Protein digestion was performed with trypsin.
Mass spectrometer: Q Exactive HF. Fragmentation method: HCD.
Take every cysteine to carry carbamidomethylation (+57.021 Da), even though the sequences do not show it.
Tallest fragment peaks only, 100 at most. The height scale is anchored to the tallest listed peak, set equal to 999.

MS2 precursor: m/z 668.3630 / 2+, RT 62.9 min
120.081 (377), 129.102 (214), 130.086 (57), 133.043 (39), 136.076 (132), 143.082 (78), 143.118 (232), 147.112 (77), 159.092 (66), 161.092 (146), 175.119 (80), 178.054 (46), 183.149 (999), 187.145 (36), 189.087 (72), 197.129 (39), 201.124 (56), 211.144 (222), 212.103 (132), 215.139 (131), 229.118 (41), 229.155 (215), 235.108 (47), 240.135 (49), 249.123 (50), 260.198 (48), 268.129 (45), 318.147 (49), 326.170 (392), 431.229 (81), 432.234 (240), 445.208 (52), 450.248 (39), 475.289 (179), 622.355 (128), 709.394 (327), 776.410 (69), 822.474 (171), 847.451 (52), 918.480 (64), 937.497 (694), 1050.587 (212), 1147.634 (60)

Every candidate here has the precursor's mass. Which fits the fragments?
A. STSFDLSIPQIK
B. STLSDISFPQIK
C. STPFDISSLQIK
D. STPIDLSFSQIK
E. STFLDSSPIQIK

D = STPIDLSFSQIK. Matched b and y fragment ions: 4 for A, 4 for B, 5 for C, 10 for D and 4 for E.

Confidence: 99%
Fragment ions: 147.11 = y1, 260.20 = y2, 475.29 = y4, 622.36 = y5, 709.39 = y6, 822.47 = y7, 937.50 = y8, 1050.59 = y9, 1147.63 = y10, 189.09 = b2, 129.10 = y1-H2O, 130.09 = y1-NH3, 268.13 = b3-H2O, 161.09 = a2, 326.17 = int. PID, 120.08 = imm F